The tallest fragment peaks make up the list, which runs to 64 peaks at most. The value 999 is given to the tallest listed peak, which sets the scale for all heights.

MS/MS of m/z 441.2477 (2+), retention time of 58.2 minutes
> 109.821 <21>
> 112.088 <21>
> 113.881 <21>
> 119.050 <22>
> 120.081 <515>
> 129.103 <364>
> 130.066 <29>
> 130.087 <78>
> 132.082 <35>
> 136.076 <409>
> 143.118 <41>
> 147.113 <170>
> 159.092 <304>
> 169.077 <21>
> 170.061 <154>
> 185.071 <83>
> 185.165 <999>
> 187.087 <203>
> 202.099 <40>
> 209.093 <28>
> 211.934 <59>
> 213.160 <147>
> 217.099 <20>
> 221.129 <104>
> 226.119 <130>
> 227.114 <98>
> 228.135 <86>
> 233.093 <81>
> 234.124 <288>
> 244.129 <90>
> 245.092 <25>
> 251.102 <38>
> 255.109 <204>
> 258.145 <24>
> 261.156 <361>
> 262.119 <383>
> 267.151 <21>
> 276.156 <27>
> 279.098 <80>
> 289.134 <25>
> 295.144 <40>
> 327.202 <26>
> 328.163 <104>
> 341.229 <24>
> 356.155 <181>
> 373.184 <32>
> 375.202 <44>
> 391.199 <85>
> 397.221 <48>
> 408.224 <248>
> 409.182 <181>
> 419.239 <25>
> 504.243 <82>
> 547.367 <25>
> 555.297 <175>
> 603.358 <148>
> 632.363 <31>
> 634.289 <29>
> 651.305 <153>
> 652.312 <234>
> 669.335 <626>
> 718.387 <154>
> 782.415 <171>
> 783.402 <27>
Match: VINFFNK
How sure: firm
PTMs: none; Formula: C43H64N10O10; Theoretical neutral mass: 880.4807 Da; Error: +0.2 ppm; Intensity explained: 59%; Bonds covered: 6 of 6; From protein: Glycosyl transferase, family 2 (CD630_27760, Q183L3); Protein positions: 100-106; Protein's organism: Clostridioides difficile; Precursor neutral mass: 880.481 Da
Peak labels: {"120.081": "imm F", "129.103": "y1-H2O", "130.087": "y1-NH3", "147.113": "y1", "185.165": "a2", "213.160": "b2", "228.135": "IN internal", "234.124": "NF-CO internal", "244.129": "y2-NH3", "261.156": "y2", "262.119": "NF internal", "267.151": "FF-CO internal", "295.144": "FF internal", "327.202": "b3", "375.202": "INF internal", "391.199": "y3-NH3", "408.224": "y3", "555.297": "y4", "652.312": "y5-NH3", "669.335": "y5", "782.415": "y6"}

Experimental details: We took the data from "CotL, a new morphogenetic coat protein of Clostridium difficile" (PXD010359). Source species: Clostridioides difficile 630. Experimental condition: strain: 630; material: spores; extract: total spore proteins, urea 8 M. Enzyme: trypsin. Spectra were acquired by HCD fragmentation; the instrument was Q Exactive HF.